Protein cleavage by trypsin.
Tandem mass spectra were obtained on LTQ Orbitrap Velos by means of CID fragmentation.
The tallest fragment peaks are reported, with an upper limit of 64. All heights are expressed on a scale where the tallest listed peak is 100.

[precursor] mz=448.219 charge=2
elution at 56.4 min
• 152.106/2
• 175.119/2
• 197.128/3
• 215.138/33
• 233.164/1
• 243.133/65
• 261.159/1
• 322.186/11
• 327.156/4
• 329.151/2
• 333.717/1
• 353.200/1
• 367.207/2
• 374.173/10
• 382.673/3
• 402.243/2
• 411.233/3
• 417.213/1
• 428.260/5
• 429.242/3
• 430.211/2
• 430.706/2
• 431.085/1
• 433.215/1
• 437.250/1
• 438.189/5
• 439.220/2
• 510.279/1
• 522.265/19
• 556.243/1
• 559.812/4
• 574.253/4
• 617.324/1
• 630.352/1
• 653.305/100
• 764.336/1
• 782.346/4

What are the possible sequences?
LEMAQ[Deamidated]FR - 95%

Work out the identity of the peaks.
m/z 175.119: y1
m/z 322.186: y2
m/z 522.265: y4
m/z 653.305: y5
m/z 327.156: y5^2
m/z 782.346: y6
m/z 243.133: b2
m/z 374.173: b3
m/z 574.253: b5
m/z 433.215: y3-H2O
m/z 764.336: y6-H2O
m/z 382.673: y6-H2O^2
m/z 556.243: b5-H2O
m/z 215.138: a2

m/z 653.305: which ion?
The peak at m/z 653.305 is assigned to y5, which represents the last 5 residues (MAQFR), charge 1+.